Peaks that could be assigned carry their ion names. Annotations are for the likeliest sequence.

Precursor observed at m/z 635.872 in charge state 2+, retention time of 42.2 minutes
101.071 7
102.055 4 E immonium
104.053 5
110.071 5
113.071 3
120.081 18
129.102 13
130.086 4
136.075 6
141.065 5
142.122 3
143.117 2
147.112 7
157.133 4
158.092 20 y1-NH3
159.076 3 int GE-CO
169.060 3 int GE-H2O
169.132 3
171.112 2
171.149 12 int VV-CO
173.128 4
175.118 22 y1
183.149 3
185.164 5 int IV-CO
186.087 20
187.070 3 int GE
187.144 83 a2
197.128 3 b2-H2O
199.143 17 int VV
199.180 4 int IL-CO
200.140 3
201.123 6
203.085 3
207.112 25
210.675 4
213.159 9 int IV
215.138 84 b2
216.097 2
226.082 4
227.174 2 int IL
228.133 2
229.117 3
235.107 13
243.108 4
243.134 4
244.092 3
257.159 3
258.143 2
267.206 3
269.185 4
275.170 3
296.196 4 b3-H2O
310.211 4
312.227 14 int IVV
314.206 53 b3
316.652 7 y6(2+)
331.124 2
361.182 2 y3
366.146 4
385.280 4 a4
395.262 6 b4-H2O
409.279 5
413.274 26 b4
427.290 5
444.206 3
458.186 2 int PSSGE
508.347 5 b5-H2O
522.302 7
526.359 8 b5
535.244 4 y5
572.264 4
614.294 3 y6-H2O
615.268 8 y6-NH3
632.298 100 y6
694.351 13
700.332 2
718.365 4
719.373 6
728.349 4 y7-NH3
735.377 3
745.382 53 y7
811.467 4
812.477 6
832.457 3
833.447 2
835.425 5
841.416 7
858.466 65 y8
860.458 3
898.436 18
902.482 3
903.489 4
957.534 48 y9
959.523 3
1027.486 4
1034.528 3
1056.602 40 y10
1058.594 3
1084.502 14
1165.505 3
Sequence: TIVVILPSSGER
Confidence: 99%
Mods: none | Molecular formula: C56H99N15O18 | Theoretical neutral mass: 1269.7293 Da | Cleavages seen: 8 of 11 | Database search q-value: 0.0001 | Residues whose order the peaks leave open: T1-I2, G10-E11

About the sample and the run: Proteins were digested with trypsin. Mass spectrometer used: Q Exactive HF.